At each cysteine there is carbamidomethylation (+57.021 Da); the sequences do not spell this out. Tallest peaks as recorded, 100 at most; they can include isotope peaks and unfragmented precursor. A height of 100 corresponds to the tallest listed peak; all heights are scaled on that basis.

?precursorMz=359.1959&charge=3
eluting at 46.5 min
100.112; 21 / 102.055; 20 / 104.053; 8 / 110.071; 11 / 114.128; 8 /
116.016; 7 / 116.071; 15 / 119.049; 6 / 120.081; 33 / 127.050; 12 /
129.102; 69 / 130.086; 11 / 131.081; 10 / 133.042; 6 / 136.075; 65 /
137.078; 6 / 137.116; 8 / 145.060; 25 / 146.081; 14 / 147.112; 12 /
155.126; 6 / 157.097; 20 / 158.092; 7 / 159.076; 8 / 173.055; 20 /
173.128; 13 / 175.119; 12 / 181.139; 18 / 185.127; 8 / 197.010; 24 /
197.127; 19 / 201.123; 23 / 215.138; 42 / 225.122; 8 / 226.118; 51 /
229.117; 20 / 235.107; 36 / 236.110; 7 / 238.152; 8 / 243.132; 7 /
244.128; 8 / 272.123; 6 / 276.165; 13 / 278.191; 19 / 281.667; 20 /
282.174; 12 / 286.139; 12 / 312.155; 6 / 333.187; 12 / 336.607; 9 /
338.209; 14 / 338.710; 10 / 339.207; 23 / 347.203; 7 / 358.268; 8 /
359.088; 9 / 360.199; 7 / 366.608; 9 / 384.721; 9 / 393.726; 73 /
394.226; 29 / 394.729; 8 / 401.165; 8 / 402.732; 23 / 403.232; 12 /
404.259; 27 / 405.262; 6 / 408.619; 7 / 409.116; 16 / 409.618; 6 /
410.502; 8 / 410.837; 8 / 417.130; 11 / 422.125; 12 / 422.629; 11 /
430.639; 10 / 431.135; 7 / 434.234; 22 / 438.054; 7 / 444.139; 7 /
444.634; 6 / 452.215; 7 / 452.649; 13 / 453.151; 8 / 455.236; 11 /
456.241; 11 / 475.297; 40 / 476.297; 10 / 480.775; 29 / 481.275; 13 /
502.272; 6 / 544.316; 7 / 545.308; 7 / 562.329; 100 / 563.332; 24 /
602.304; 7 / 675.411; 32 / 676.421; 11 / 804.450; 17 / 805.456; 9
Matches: {"N[Deamidated]GVELSATRK": "99%"}
PTMs: deamidation on N1 | Formula: C44H78N14O17 | Calculated monoisotopic mass: 1074.5669 Da | Precursor mass error: -1.0 ppm | Intensity explained: 44% | Protein: Neuroplastin (NPTN, Q9Y639) | Residues: 187-196 | Observed mass: 1074.566 Da | Residues whose order the peaks leave open: T8-R9
Annotated peaks: 147.112 (y1), 404.259 (y3), 475.297 (y4), 238.152 (y4^2), 562.329 (y5), 281.667 (y5^2), 675.411 (y6), 338.209 (y6^2), 804.450 (y7), 402.732 (y7^2), 480.775 (y9^2), 173.055 (b2), 272.123 (b3), 401.165 (b4), 129.102 (y1-H2O), 130.086 (y1-NH3), 544.316 (y5-H2O), 545.308 (y5-NH3), 393.726 (y7-H2O^2), 145.060 (a2), 244.128 (a3), 286.139 (GVE internal), 102.055 (Imm-E), 338.710 (y6^2 isotope), 394.226 (y7-H2O^2 isotope), 394.729 (y7-H2O^2 2nd isotope), 403.232 (y7^2 isotope), 405.262 (y3 isotope), 476.297 (y4 isotope), 481.275 (y9^2 isotope), 563.332 (y5 isotope), 805.456 (y7 isotope)

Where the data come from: Sample: Homo sapiens. Sample details: material: cultured cells; method: SILAC triplex (light, medium, heavy), Q Exactive HCD DDA; mixed cell types: embryonic stem cells, embryonic stem cell-derived MSC, bone marrow-derived MSC; extract: cytosolic protein fraction; fraction: 10. Enzyme: trypsin. Fragmentation was done with HCD.